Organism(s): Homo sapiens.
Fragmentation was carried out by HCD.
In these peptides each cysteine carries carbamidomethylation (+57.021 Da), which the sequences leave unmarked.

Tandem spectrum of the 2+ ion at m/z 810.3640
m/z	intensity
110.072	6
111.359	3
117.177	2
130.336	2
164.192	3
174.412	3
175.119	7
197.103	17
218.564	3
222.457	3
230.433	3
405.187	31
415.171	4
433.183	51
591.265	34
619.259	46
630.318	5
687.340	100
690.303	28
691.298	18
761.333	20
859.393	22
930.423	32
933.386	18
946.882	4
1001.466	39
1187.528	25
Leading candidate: [-17.0265]-QPSHWAAGDGPTQER [99%]
Modifications: cyclisation to pyroglutamate on the N-terminus
Molecular formula: C69H98N22O24
Error: +0.6 ppm
Explained intensity: 88%
Bonds covered: 7 of 14
Taxon: Homo sapiens
Measured neutral mass: 1618.713 Da
Order not shown by the fragments: Q1-H4, G8-D9, P11-E14
Ions assigned: y1 = 175.119; y5 = 630.318; y6 = 687.340; y8 = 859.393; y9 = 930.423; y10 = 1001.466; y11 = 1187.528; b4 = 433.183; b5 = 619.259; b6 = 690.303; b7 = 761.333; b9 = 933.386; b4-H2O = 415.171; a4 = 405.187; a5 = 591.265; imm(H) = 110.072